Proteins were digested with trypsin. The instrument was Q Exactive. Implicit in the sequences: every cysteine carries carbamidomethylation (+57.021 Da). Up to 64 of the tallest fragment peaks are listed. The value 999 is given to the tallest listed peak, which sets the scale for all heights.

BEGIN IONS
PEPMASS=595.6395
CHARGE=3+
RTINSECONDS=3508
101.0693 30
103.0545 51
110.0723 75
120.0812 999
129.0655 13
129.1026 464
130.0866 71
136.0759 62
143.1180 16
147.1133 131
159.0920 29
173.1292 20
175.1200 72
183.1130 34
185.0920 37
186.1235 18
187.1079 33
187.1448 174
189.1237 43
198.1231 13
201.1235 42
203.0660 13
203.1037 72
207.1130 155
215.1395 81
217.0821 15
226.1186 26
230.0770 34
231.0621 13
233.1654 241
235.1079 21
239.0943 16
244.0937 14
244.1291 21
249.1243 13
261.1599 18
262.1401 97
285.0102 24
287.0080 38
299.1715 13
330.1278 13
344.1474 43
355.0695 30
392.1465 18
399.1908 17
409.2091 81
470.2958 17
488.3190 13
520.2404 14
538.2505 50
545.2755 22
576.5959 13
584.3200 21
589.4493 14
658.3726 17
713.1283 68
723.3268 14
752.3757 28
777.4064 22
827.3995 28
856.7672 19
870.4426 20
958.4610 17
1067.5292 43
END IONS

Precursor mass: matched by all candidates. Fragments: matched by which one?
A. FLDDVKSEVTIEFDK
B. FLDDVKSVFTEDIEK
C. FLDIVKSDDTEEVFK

Best fit: A
In terms of matched b and y ions, the counts are 7 for A, 3 for B and 3 for C.

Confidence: 99%
Ion assignments: 120.0812: F immonium, 129.1026: y_1-H2O, 130.0866: y_1-NH3, 147.1133: y_1, 173.1292: int VT-CO, 183.1130: int VT-H2O, 187.1448: int TI-CO, 201.1235: int VT, 203.0660: int DD-CO, 215.1395: int TI, 217.0821: int SE, 231.0621: int DD, 233.1654: a_2, 244.1291: y_2-H2O, 261.1599: b_2, 262.1401: y_2, 330.1278: int DDV, 344.1474: int LDD, 392.1465: int EFD, 409.2091: y_3, 520.2404: y_4-H2O, 538.2505: y_4, 752.3757: y_6, 1067.5292: y_9